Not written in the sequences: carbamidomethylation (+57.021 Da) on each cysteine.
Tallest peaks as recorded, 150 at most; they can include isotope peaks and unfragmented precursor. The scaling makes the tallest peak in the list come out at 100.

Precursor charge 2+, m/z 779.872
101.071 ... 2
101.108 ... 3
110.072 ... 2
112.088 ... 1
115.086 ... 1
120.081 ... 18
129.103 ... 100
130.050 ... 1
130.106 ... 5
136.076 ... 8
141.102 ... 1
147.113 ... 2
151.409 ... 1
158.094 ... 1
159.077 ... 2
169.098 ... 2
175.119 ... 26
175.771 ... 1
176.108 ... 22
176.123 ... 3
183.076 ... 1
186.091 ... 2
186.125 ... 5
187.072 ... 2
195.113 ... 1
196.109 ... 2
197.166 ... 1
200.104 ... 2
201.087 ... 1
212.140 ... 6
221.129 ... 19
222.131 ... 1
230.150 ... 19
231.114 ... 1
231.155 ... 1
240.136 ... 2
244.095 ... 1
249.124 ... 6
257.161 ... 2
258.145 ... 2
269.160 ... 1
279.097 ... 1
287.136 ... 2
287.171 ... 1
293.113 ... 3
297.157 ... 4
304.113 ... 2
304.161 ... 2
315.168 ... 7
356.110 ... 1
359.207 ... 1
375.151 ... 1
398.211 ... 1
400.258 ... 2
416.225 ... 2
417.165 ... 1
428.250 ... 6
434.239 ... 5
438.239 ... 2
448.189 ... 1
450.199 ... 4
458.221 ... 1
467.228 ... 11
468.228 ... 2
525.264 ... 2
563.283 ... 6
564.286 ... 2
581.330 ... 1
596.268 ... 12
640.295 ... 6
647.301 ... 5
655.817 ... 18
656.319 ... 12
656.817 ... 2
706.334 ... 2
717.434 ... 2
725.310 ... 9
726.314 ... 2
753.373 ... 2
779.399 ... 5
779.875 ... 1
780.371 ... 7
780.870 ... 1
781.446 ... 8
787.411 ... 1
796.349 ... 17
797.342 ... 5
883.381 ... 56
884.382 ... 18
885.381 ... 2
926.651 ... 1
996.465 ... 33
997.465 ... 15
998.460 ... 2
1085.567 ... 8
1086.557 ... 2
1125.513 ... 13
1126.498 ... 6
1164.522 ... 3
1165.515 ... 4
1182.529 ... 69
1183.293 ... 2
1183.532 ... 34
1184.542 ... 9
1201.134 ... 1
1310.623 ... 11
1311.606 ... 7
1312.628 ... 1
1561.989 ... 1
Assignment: FTKGEISAEEYER
Certainty: 0.99
Other contenders: n/a
Mods: none
Calculated mass: 1557.7311 Da
Explained intensity: 68%
Cleavages seen: 12 of 12
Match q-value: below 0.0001
From protein: 5-methyltetrahydropteroyltriglutamate--homocysteine S-methyltransferase (met-8, Q1K5P6)
Location: 457-469
Matched peaks:
imm K	101.11
imm R-NH3	112.09
imm F	120.08
imm Y	136.08
y1-NH3	158.09
int(SA)	159.08
y1	175.12
y1 13C	176.12
int(AE-H2O)	183.08
int(KG)	186.13
int(GE)	187.07
int(AE)	201.09
int(TK-H2O)	212.14
a2	221.13
a2 13C	222.13
int(TK)	230.15
b2-H2O	231.11
int(TK) 13C	231.16
b2	249.12
int(TKG-H2O)	269.16
y2-NH3	287.14
int(TKG)	287.17
int(EY)	293.11
int(KGE-H2O)	297.16
y2	304.16
int(KGE)	315.17
b3-H2O	359.21
b4-H2O	416.23
int(SAEE)	417.17
int(KGEI)	428.25
b4	434.24
y3-NH3	450.20
y3	467.23
y3 13C	468.23
b5	563.28
b5 13C	564.29
y4	596.27
y11-NH3^2	647.30
y11^2	655.82
y11^2 13C	656.32
y11^2 13C2	656.82
y12^2	706.33
y5	725.31
y5 13C	726.31
precursor^2	779.88
y6	796.35
y7	883.38
y7 13C	884.38
y7 13C2	885.38
y8	996.47
y8 13C	997.47
y8 13C2	998.46
y9	1125.51
y10-H2O	1164.52
y10	1182.53
y10 13C	1183.53
y10 13C2	1184.54
y11	1310.62

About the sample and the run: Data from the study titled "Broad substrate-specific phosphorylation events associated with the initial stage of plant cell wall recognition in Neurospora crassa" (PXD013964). Origin (species): Neurospora crassa. Sample details: strain: FGSC 2489; genotype: wild type; medium: Vogel's salts, pre-grown on 2% sucrose; treatment: cellobiose; dose: 0.5%; time: 2 minute. The protease used was trypsin. MS/MS acquired on Q Exactive.